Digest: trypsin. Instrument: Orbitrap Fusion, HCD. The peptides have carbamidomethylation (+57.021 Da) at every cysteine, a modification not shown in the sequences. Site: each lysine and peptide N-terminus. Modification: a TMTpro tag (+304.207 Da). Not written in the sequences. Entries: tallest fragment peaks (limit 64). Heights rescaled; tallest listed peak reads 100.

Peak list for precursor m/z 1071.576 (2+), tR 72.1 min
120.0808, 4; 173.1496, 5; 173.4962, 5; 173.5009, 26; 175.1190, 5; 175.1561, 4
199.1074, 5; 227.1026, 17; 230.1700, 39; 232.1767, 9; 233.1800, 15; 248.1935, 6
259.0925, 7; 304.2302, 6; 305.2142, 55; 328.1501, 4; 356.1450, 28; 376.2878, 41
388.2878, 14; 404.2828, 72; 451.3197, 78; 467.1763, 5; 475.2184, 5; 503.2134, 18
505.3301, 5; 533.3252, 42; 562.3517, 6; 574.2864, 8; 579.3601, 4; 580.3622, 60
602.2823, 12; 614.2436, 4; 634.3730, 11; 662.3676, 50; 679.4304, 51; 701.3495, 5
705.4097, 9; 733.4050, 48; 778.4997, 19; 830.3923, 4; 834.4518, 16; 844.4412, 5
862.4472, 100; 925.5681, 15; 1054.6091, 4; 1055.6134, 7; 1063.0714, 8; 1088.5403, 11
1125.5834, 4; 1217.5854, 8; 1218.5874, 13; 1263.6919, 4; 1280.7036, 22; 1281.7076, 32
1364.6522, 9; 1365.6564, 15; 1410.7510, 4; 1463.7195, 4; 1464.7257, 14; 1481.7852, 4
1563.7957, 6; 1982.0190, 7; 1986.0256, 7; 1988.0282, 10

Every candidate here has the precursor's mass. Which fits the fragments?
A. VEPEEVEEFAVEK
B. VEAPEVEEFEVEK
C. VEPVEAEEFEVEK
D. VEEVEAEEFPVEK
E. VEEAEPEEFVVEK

(E)
Matched ions (b and y): 6 for A, 6 for B, 6 for C, 7 for D and 16 for E.

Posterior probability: 99%
Peak identities:
120.0808,imm(F)
199.1074,internal EP-28
227.1026,internal EP
259.0925,internal EE
305.2142,intact tag
356.1450,internal EPE
376.2878,a(1)
404.2828,b(1)
451.3197,y(1)
503.2134,internal PEEF
505.3301,a(2)
533.3252,b(2)
562.3517,y(2)-18
580.3622,y(2)
602.2823,internal PEEFV
634.3730,a(3)
662.3676,b(3)
679.4304,y(3)
701.3495,internal PEEFVV
705.4097,a(4)
733.4050,b(4)
778.4997,y(4)
834.4518,a(5)
844.4412,b(5)-18
862.4472,b(5)
925.5681,y(5)
1054.6091,y(6)
1063.0714,parent-17^2
1088.5403,b(7)
1217.5854,b(8)
1280.7036,y(8)
1281.7076,y(8) isotope
1364.6522,b(9)
1365.6564,b(9) isotope
1463.7195,b(10)